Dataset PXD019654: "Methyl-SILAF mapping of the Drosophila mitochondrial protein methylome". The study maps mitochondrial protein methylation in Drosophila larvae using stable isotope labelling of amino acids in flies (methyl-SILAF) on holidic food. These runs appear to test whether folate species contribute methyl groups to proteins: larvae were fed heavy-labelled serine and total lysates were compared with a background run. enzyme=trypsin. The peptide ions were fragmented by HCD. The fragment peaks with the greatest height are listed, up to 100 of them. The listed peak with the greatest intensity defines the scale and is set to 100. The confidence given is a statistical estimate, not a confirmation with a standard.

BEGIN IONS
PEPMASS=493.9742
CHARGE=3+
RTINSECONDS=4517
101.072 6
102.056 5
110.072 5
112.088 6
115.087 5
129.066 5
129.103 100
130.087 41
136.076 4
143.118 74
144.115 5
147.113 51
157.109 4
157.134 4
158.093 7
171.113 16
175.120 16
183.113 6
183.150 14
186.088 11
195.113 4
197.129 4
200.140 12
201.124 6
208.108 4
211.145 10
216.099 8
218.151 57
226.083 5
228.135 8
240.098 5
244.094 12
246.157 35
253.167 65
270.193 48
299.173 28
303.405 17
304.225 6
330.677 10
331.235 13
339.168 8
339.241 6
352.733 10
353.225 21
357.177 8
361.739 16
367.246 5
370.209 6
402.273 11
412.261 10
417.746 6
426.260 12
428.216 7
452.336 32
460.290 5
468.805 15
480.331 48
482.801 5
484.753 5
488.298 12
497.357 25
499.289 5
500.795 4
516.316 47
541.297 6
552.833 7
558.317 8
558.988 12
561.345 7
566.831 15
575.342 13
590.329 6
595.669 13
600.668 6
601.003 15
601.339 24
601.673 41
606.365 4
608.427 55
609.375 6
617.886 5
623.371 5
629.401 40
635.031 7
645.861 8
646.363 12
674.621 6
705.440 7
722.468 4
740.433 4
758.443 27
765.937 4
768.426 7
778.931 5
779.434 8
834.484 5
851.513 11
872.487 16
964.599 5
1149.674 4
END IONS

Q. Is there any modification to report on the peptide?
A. No reportable modification.

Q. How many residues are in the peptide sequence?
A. 13 residues long.

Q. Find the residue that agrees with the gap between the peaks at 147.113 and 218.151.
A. Subtraction gives 71.038, which matches the residue mass of alanine (A) (71.037).

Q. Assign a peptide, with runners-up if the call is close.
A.
1. LRPLKNEINAIAK - secure, 99%

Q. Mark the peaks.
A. 102.06 Imm-E, 112.09 Imm-R-NH3, 129.10 y1-H2O, 130.09 y1-NH3, 147.11 y1, 158.09 internal-NA-CO, 175.12 b3-H2O 2+, 183.15 internal-PL-CO, 186.09 internal-NA, 200.14 y2-H2O, 201.12 y2-NH3, 211.15 internal-PL, 216.10 internal-NE-CO, 218.15 y2, 226.08 internal-NE-H2O, 228.14 internal-IN, 244.09 internal-NE, 253.17 b2-NH3, 270.19 b2, 299.17 internal-INA, 331.24 y3, 339.17 internal-NEI-H2O, 339.24 internal-PLK, 352.73 b6-H2O 2+, 353.23 b6-NH3 2+, 357.18 internal-NEI, 361.74 b6 2+, 367.25 b3, 370.21 internal-NAIA, 402.27 y4, 417.75 b7-NH3 2+, 426.26 b7 2+, 428.22 internal-EINA, 452.34 a4, 480.33 b4, 482.80 b8 2+, 488.30 precursor-NH3 3+, 499.29 y5-NH3, 500.80 y9 2+, 516.32 y5, 566.83 b10-NH3 2+, 575.34 b10 2+, 608.43 b5, 623.37 b11-NH3 2+, 629.40 y6, 705.44 b6-NH3, 722.47 b6, 740.43 y7-H2O, 758.44 y7, 834.48 b7-NH3, 851.51 b7, 872.49 y8, 964.60 b8, 1149.67 b10